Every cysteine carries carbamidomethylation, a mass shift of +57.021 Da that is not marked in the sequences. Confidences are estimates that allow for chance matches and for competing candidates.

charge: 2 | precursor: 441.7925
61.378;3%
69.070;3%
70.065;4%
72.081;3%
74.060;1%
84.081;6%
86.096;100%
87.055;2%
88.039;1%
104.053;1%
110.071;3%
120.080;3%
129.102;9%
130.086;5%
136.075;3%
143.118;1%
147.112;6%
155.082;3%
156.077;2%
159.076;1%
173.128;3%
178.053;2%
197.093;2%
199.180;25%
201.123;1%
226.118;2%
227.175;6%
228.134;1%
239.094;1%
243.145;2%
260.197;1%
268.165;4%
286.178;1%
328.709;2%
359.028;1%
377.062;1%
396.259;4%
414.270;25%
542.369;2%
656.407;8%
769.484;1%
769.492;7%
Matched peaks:
| m/z | ion |
|---|---|
| 147.112 | y1 +K |
| 260.197 | y2 +L |
| 414.270 | y4 +PG |
| 542.369 | y5 +K |
| 656.407 | y6 +N |
| 328.709 | y6^2 |
| 769.492 | y7 +L |
| 227.175 | b2 +LL |
| 129.102 | y1-18 |
| 130.086 | y1-17 |
| 396.259 | y4-18 |
| 199.180 | a2 |
| 155.082 | int(PG) |
| 228.134 | int(LN) |
| 243.145 | int(NK) |
| 268.165 | int(PGL) |
| 70.065 | Imm-P |
| 84.081 | Imm-K-17 |
| 86.096 | Imm-L/I |
| 87.055 | Imm-N |
Top candidate: LLNKPGLK, probability 0.60; alternatively ILNKPGLK, probability 0.35

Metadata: The sample material stems from Mus musculus. Experimental condition: strain: C57BL/6J; material: testis; time: 8 weeks of age; extract: calmodulin immunoprecipitation eluate. Digestion protease: trypsin. The peptides were measured on Q Exactive HF. Processing: isotope clusters collapsed and converted to charge 1; other peaks left as measured.